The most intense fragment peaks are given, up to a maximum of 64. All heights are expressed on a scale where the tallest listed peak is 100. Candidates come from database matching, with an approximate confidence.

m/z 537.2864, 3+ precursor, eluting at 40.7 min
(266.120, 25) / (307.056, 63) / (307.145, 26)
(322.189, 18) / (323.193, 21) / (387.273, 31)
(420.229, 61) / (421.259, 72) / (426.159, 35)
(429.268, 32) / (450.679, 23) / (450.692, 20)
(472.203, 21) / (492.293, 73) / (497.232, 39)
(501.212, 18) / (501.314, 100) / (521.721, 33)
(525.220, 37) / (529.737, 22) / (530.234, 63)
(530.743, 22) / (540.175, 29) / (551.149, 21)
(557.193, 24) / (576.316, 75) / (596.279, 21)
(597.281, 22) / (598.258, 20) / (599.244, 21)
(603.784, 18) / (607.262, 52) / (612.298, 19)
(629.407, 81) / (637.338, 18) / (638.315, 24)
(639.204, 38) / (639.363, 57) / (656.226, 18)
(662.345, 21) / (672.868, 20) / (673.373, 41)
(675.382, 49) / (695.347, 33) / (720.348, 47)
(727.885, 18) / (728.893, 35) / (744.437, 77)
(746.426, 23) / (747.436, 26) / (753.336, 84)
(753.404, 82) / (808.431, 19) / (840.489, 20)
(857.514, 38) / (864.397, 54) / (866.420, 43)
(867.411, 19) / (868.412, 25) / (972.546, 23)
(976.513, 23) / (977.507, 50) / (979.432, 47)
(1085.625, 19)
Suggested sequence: HQC(cam)VLDLN(deam)KNVLR (confidence 98%)
Explained intensity: 33% | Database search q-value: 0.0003 | Observed mass: 1608.837 Da | Order not shown by the fragments: H1-Q2, V11-R13
Fragment assignments: 266.120 -> b2, 387.273 -> y3, 426.159 -> b3, 429.268 -> y7(2+), 497.232 -> a4, 501.314 -> y4, 525.220 -> b4, 603.784 -> b10-NH3(2+), 612.298 -> b10(2+), 629.407 -> y5, 638.315 -> b5, 672.868 -> y11(2+), 727.885 -> y12-H2O(2+), 744.437 -> y6, 753.336 -> b6, 840.489 -> y7-NH3, 857.514 -> y7, 866.420 -> b7, 972.546 -> y8, 1085.625 -> y9

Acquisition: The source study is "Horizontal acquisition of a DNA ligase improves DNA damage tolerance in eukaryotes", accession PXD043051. Material from Adineta vaga was analysed. The sample: material: whole animal soluble protein extract. Enzyme used for proteolysis: trypsin. Instrument for these spectra: timsTOF Pro.